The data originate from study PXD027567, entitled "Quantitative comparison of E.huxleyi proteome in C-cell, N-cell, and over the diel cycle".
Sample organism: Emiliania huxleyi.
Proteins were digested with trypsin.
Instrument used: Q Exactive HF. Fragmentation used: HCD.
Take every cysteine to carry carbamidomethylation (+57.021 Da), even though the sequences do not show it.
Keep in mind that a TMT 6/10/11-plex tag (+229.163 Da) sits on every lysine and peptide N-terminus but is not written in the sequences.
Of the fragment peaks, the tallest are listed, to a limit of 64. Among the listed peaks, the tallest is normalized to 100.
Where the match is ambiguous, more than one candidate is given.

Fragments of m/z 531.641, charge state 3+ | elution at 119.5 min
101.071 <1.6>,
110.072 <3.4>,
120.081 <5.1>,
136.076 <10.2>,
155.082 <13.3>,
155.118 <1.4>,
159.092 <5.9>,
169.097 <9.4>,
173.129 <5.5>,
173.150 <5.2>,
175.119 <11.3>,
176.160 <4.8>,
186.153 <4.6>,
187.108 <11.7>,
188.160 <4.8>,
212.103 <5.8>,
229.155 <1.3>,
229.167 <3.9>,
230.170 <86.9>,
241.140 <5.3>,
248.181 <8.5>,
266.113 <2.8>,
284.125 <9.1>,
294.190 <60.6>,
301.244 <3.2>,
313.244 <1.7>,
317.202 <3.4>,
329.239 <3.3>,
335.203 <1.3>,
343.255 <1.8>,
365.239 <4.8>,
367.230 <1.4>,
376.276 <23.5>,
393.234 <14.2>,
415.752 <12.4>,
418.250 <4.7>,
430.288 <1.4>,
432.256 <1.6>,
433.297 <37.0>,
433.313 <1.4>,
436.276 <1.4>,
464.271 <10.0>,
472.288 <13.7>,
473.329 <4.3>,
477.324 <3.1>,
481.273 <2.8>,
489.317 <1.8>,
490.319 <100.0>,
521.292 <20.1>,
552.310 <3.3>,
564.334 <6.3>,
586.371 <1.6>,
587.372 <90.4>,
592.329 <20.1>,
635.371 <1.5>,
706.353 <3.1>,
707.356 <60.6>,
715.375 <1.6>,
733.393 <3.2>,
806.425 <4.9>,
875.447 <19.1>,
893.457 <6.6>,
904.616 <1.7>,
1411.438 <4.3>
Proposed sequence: YAGADVSLPGGK
Match confidence: 99%
Mods: only the fixed ones | Calculated mass: 1591.8976 Da | Intensity explained: 79% | Bonds covered: 11 of 11
Ion assignments: 490.319 (y3) | 587.372 (y4) | 230.170 (tag ion) | 707.356 (b5) | 294.190 (y4²⁺) | 433.297 (y2) | 376.276 (y1) | 592.329 (b4) | 521.292 (b3) | 875.447 (b7-H2O) | 393.234 (b1) | 155.082 (internal-PG) | 187.108 (internal-VS) | 136.076 (immonium Y) | 464.271 (b2) | 169.097 (internal-VS-H2O) | 893.457 (b7) | 564.334 (a4) | 212.103 (internal-PGG) | 806.425 (b6) | 365.239 (a1) | 436.276 (a2)